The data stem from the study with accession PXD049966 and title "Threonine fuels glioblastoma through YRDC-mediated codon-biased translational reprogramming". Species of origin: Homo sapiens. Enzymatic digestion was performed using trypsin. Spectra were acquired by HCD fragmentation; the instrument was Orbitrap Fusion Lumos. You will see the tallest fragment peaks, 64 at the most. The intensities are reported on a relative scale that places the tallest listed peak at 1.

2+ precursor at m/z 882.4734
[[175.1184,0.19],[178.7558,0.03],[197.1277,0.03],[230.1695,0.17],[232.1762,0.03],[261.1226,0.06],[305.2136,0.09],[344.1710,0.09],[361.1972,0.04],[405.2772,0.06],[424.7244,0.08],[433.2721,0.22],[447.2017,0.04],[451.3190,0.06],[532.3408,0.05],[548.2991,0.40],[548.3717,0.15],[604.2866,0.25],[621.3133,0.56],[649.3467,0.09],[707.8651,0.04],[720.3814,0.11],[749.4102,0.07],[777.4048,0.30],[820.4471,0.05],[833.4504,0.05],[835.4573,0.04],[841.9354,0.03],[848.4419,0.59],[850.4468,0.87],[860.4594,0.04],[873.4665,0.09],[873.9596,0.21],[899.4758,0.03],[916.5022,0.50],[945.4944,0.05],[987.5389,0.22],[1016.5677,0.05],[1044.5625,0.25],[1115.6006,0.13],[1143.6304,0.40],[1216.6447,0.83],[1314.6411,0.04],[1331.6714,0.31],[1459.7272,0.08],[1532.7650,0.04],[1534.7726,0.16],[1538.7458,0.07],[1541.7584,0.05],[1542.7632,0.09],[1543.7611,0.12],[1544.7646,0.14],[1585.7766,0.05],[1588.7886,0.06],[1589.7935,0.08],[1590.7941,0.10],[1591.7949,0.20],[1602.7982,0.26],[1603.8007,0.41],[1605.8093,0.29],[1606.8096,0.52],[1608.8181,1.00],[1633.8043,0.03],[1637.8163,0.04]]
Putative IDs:
1. (tmtpro)-QDTQAPVVPYWR, 99%
PTMs: a TMTpro tag on the N-terminus | Calculated mass: 1762.9327 Da | Mass error: -0.3 ppm | Share of listed intensity explained: 54% | Protein match: Nuclear pore complex protein Nup205 (NUP205, Q92621) | Location: 1797-1808 | Organism: Homo sapiens
Peaks accounted for: 1216.6447 y10, 848.4419 b5, 621.3133 y4, 916.5022 y7, 1143.6304 b8, 548.2991 b2, 1331.6714 y11, 777.4048 b4, 1044.5625 b7, 604.2866 y4-NH3, 987.5389 y8, 433.2721 b1, 873.9596 prec-NH3++, 175.1184 y1, 1115.6006 y9, 720.3814 y5, 344.1710 y2-NH3, 305.2136 tag ion, 873.4665 prec-H2O++, 649.3467 b3, 749.4102 a4, 261.1226 PY internal, 405.2772 a1, 1016.5677 a7, 820.4471 a5, 945.4944 b6, 447.2017 PYW internal, 361.1972 y2, 1314.6411 y11-NH3, 899.4758 y7-NH3, 197.1277 PV internal